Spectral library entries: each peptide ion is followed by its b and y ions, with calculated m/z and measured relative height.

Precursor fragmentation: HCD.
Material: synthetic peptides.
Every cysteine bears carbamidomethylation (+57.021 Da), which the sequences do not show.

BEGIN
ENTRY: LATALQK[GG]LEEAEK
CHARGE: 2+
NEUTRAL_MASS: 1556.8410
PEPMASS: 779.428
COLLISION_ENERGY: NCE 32
#m/z (Th),int (%),assignment
147.113,26,y1
185.128,60,b2
276.155,20,y2
286.176,53,b3
347.193,35,y3
357.213,35,b4
470.297,13,b5
476.235,37,y4
480.753,4,y7(2+)
544.783,13,y8(2+)
598.356,6,b6
601.325,29,y9(2+)
605.278,53,y5
636.843,14,y10(2+)
687.367,30,y11(2+)
718.362,82,y6
722.886,15,y12(2+)
840.494,9,b7
953.578,4,b8
960.500,100,y7
1088.558,80,y8
1201.642,73,y9
1272.679,38,y10
1373.727,23,y11
1444.764,5,y12
END

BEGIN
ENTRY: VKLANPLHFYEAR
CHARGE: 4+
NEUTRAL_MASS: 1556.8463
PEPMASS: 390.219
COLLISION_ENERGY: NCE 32
#m/z (Th),int (%),assignment
175.119,20,y1
228.171,11,b2
246.156,62,y2
341.255,7,b3
343.169,3,y5(2+)
344.847,15,y8(3+)
375.199,36,y3
411.698,84,y6(2+)
412.292,19,b4
438.240,3,b11(3+)
468.240,13,y7(2+)
516.767,34,y8(2+)
526.335,3,b5
538.262,64,y4
573.788,3,y9(2+)
609.307,4,y10(2+)
665.849,4,y11(2+)
685.330,100,y5
736.472,2,b7
822.389,53,y6
935.473,10,y7
1032.526,5,y8
END

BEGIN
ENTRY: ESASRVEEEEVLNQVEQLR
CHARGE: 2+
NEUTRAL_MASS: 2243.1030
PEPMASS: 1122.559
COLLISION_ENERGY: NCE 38
#m/z (Th),int (%),assignment
175.119,100,y1
288.203,8,y2
416.262,58,y3
531.252,42,b5
545.304,25,y4
573.749,8,b10(2+)
623.283,8,b11(2+)
759.363,42,b7
772.431,8,y6
886.474,33,y7
888.406,33,b8
1017.448,33,b9
1058.037,67,y18(2+)
1098.627,42,y9
1146.491,50,b10
1227.669,42,y10
1245.559,42,b11
1356.712,42,y11
1358.643,33,b12
1485.754,25,y12
END